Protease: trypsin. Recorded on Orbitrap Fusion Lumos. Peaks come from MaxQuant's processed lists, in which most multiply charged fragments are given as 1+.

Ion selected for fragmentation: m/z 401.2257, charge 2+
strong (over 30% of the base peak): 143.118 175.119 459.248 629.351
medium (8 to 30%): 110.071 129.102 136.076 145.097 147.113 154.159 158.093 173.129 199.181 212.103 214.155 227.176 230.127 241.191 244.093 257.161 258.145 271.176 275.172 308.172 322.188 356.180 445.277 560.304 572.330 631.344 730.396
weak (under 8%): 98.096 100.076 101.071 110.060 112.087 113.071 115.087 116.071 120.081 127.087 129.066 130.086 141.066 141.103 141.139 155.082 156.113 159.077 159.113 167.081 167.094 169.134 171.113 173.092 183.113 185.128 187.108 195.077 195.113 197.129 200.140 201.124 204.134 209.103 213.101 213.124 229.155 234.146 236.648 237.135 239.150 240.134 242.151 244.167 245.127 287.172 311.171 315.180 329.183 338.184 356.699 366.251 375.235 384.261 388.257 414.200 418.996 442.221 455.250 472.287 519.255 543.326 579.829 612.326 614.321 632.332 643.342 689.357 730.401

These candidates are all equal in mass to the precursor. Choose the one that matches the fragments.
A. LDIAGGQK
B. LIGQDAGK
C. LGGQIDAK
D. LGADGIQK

LGADGIQK, candidate D. Counting the matched b and y ions gives 4 for A, 4 for B, 3 for C and 9 for D.

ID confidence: fairly confident, 95%
Annotation:
143.12,a2
258.15,y2-NH3
631.34,y6
129.10,y1-H2O
445.28,y4
560.30,y5
214.16,a3
275.17,y2
257.16,y2-H2O
147.11,y1
244.09,internal-GAD
171.11,b2
130.09,y1-NH3
101.07,Q immonium
242.15,b3
414.20,b5
388.26,y3
614.32,y6-NH3
Apparently also in the isolation window: ATGLHFR, charge 2, m/z 401.22; its peaks: b2 173.09, y1 175.12, y2 322.19, y3 459.25, y4 572.33, y5 629.35, y6 730.40